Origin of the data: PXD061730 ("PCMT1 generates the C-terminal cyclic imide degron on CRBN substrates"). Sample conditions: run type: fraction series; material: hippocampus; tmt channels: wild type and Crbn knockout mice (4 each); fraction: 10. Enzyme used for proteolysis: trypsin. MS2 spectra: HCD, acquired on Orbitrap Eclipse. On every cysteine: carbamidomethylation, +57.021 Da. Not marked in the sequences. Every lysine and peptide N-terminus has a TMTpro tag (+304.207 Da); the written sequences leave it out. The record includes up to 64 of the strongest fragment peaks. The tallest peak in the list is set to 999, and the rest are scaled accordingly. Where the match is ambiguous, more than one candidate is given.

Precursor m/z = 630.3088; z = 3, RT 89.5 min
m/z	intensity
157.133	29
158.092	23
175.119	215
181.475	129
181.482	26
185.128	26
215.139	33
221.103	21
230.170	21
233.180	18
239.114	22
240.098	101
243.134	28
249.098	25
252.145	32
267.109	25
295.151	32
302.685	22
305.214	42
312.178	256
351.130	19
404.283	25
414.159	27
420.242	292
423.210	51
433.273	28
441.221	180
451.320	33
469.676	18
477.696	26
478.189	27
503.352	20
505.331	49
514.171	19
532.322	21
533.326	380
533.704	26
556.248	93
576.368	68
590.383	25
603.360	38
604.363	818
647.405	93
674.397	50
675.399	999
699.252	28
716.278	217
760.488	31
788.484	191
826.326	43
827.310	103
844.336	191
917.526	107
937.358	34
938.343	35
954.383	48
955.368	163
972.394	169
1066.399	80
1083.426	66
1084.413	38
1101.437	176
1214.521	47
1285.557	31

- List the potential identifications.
  DLAALEQQCDEHR
Conf.: 99%

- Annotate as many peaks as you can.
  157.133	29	int(LA-CO)
158.092	23	y(1)-NH3
175.119	215	y(1)
181.475	129	unassigned
181.482	26	unassigned
185.128	26	int(LA)
215.139	33	int(LE-CO)
221.103	21	unassigned
230.170	21	unassigned
233.180	18	unassigned
239.114	22	int(EH-CO)
240.098	101	unassigned
243.134	28	int(LE)
249.098	25	int(EH-H2O)
252.145	32	unassigned
267.109	25	int(EH)
295.151	32	y(2)-NH3
302.685	22	unassigned
305.214	42	tag ion
312.178	256	y(2)
351.130	19	unassigned
404.283	25	unassigned
414.159	27	y(6)-NH3++
420.242	292	b(1)
423.210	51	y(3)-H2O
433.273	28	unassigned
441.221	180	y(3)
451.320	33	unassigned
469.676	18	unassigned
477.696	26	y(7)-H2O++
478.189	27	y(7)-NH3++
503.352	20	unassigned
505.331	49	a(2)
514.171	19	unassigned
532.322	21	unassigned
533.326	380	b(2)
533.704	26	unassigned
556.248	93	y(4)
576.368	68	a(3)
590.383	25	unassigned
603.360	38	unassigned
604.363	818	b(3)
647.405	93	a(4)
674.397	50	unassigned
675.399	999	b(4)
699.252	28	y(5)-NH3
716.278	217	y(5)
760.488	31	a(5)
788.484	191	b(5)
826.326	43	y(6)-H2O
827.310	103	y(6)-NH3
844.336	191	y(6)
917.526	107	b(6)
937.358	34	unassigned
938.343	35	unassigned
954.383	48	y(7)-H2O
955.368	163	y(7)-NH3
972.394	169	y(7)
1066.399	80	unassigned
1083.426	66	y(8)-H2O
1084.413	38	y(8)-NH3
1101.437	176	y(8)
1214.521	47	y(9)
1285.557	31	y(10)

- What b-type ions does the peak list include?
  b1, b2, b3, b4, b5 and b6.

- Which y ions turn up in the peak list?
  y1, y2, y3, y4, y5, y6, y7, y8, y9 and y10.